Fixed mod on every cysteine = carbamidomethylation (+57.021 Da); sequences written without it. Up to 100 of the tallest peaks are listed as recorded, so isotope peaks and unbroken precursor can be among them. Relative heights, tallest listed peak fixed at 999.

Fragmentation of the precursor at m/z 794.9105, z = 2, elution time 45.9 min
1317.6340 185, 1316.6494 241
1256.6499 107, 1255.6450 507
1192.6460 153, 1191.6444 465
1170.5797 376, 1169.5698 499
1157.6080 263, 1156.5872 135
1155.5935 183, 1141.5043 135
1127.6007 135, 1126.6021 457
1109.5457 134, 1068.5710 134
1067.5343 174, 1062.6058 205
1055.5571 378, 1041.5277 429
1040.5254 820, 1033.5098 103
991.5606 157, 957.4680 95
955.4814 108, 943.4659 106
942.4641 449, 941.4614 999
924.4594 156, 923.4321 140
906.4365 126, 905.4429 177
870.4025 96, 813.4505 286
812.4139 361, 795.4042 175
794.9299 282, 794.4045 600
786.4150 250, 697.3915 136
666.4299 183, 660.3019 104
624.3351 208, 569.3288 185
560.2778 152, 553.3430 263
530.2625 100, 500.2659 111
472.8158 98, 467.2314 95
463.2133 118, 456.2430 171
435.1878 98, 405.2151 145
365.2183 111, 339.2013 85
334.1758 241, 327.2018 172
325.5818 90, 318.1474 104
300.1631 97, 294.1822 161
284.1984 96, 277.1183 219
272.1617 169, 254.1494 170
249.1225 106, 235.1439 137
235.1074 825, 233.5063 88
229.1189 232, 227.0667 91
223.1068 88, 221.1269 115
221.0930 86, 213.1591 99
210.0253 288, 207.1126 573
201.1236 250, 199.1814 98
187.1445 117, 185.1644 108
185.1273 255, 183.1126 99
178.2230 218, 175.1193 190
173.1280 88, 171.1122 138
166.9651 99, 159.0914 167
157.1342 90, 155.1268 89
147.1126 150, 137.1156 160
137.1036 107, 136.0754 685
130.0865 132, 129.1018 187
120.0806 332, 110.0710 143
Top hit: AYVEANQM[Oxidation]LGDLIK[Label:13C(6)15N(2)] (prob. 99%)
Modified residues: oxidation on M8 and a heavy SILAC label on K14
Formula: C63[13C]6H113N15[15N]2O23S
Calculated monoisotopic mass: 1587.8058 Da
Precursor error: +0.4 ppm
Bond coverage: 7 of 13
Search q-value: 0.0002
Species: Homo sapiens
Measured neutral mass: 1587.806 Da
Residues whose order the peaks leave open: A1-Y2, N6-M8, G10-I13
Interpreted peaks: b2 235.1074; imm. Y 136.0754; a2 207.1126; y11 1255.6450; y11-CH4SO 1191.6444; y10 1126.6021; y9 1055.5571; y5 553.3430; b3 334.1758; y10-CH4SO 1062.6058; y6 666.4299; y1-H2O 137.1156; y9-CH4SO 991.5606; y11-CH4SO+i 1192.6460; y10+i 1127.6007; b4 463.2133; y11+i 1256.6499; internal-M[Oxidation]LG 318.1474; y1 155.1268

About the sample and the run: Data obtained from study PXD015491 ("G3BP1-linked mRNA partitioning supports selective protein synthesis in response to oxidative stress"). Material from Homo sapiens was analysed. The sample: strain: PC-3; material: cells; extract: streptavidin pull-down of APEX-biotinylated proteins; silac mix: light empty-vector APEX control and heavy APEX-G3BP1. Proteins were digested with trypsin. Acquisition: HCD on Orbitrap Fusion Lumos.